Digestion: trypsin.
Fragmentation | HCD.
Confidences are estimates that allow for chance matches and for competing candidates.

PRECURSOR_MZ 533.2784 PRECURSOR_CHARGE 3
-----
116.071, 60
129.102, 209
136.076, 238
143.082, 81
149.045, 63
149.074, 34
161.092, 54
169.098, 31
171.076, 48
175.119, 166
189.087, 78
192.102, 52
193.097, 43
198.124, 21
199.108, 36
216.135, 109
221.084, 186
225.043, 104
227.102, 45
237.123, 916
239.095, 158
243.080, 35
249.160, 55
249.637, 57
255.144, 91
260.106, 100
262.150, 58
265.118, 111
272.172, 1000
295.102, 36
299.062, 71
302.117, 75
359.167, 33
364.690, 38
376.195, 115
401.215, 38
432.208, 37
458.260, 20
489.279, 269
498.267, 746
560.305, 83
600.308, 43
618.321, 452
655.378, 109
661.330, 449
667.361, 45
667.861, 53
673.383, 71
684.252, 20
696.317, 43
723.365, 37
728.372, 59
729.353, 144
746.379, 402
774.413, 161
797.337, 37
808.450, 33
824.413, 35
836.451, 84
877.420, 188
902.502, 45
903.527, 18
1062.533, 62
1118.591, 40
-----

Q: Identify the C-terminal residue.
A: R = arginine.

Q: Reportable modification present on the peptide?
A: Modifications to report: none.

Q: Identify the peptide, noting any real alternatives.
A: TYSKSEKIYPEPR
P(correct): 99%

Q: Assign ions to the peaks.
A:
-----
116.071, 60 unassigned
129.102, 209 unassigned
136.076, 238 imm. Y
143.082, 81 unassigned
149.045, 63 unassigned
149.074, 34 unassigned
161.092, 54 unassigned
169.098, 31 unassigned
171.076, 48 unassigned
175.119, 166 y1
189.087, 78 unassigned
192.102, 52 unassigned
193.097, 43 unassigned
198.124, 21 int. SK-H2O
199.108, 36 int. PE-CO
216.135, 109 int. SK
221.084, 186 unassigned
225.043, 104 unassigned
227.102, 45 int. PE
237.123, 916 a2
239.095, 158 unassigned
243.080, 35 unassigned
249.160, 55 unassigned
249.637, 57 y4++
255.144, 91 y2-NH3
260.106, 100 unassigned
262.150, 58 unassigned
265.118, 111 b2
272.172, 1000 y2
295.102, 36 unassigned
299.062, 71 unassigned
302.117, 75 unassigned
359.167, 33 unassigned
364.690, 38 unassigned
376.195, 115 unassigned
401.215, 38 y3
432.208, 37 int. SKSE
458.260, 20 int. SEKI
489.279, 269 unassigned
498.267, 746 y4
560.305, 83 unassigned
600.308, 43 unassigned
618.321, 452 unassigned
655.378, 109 unassigned
661.330, 449 y5
667.361, 45 y11++
667.861, 53 y11++ isotope
673.383, 71 unassigned
684.252, 20 unassigned
696.317, 43 b6
723.365, 37 unassigned
728.372, 59 unassigned
729.353, 144 unassigned
746.379, 402 unassigned
774.413, 161 y6
797.337, 37 unassigned
808.450, 33 unassigned
824.413, 35 b7
836.451, 84 unassigned
877.420, 188 unassigned
902.502, 45 y7
903.527, 18 unassigned
1062.533, 62 unassigned
1118.591, 40 y9
-----

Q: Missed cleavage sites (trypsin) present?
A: 2, namely after K4 and K7.